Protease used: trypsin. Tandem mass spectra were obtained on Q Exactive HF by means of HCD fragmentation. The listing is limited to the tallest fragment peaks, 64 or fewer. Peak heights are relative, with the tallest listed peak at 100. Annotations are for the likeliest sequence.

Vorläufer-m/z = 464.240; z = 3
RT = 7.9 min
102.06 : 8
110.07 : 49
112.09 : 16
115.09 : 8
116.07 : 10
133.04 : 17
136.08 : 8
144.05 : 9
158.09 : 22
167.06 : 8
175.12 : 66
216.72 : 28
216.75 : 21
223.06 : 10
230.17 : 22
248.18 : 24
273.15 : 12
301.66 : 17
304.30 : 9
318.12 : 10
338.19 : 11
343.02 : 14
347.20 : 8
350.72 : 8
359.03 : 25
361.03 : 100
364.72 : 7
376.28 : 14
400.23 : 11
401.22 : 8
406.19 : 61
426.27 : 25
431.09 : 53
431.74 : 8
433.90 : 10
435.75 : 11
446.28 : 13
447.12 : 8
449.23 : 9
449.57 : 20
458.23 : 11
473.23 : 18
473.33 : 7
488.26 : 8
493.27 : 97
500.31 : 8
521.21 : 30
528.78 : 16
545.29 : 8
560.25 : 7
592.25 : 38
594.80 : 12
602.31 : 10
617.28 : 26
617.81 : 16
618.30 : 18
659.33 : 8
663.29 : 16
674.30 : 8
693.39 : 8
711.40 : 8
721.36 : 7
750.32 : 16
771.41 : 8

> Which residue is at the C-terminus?
That is arginine (R).

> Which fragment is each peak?
y1 +R (175.12); y3 +AC[Carbamidomethyl] (406.19); y4 +D (521.21); y5 +A (592.25); y6 +A (663.29); y7 +S (750.32); b5++ (364.72); b6++ +A (400.23); b7++ +A (435.75); b8++ +D (493.27); b9++ +A (528.78); y1-NH3 (158.09); y2-NH3 (318.12); b2-NH3 (426.27); b5-NH3 (711.40); precursor-H2O+++ (458.23); imm R-NH3 (112.09); imm C(cam) (133.04); whole tag (230.17)

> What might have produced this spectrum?
* [TMT6plex]-RGPTSAADAC[Carbamidomethyl]R (firm)

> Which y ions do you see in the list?
y1, y3, y4, y5, y6 and y7.

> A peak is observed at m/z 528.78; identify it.
The identity of the m/z 528.78 peak is b9++: the first 9 residues (RGPTSAADA), charge 2+.

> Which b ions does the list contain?
b5, b6, b7, b8 and b9.

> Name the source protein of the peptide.
Sorting nexin 25 (Snx25, A0A8I5ZS17), residues 13 to 23.